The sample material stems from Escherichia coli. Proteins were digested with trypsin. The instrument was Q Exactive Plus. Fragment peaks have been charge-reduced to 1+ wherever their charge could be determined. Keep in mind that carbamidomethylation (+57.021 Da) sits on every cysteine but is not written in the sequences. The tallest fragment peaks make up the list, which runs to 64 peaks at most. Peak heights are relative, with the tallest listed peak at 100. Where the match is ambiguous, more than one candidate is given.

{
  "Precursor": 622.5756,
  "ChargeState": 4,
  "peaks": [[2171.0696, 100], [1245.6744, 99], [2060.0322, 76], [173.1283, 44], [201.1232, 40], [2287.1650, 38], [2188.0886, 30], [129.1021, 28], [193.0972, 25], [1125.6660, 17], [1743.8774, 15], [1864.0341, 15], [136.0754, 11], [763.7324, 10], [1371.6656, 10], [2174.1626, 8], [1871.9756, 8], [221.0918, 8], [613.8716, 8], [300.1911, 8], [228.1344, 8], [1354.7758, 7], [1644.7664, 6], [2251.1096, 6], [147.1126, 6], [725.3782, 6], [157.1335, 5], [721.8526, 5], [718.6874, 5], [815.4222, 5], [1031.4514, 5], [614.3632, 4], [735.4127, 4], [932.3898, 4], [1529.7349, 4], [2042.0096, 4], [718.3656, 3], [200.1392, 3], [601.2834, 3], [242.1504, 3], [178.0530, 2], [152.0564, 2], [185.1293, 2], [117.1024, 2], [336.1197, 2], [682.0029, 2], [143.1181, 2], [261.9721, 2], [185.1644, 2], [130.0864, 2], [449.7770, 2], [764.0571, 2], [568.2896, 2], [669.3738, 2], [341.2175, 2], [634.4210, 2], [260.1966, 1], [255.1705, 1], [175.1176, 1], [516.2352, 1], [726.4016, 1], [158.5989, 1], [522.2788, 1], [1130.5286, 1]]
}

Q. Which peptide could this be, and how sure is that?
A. SLVQGMKNCDQTGGLSGRPLQLK
Posterior probability: 99%

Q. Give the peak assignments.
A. y1 = 147.11, y2 = 260.20, y8++ = 449.78, y11 = 1125.67, y13 = 1354.78, y14++ = 735.41, y15++ = 815.42, y16 = 1743.88, y17 = 1871.98, y19 = 2060.03, y20 = 2188.09, y21 = 2287.17, b2 = 201.12, b3 = 300.19, y1-H2O = 129.10, y1-NH3 = 130.09, y13-NH3++ = 669.37, y19-H2O = 2042.01, y20-NH3 = 2171.07, b7-H2O = 726.40, a2 = 173.13, int. VQ-CO = 200.14, int. VQ = 228.13, int. LQ = 242.15, int. LVQ = 341.22

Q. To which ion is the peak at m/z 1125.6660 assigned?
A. m/z 1125.6660: y11, the last 11 residues (GGLSGRPLQLK), charge 1+.

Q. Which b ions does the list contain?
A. b2 and b3.

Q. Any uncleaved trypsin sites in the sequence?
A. Total missed: 1 (after K7).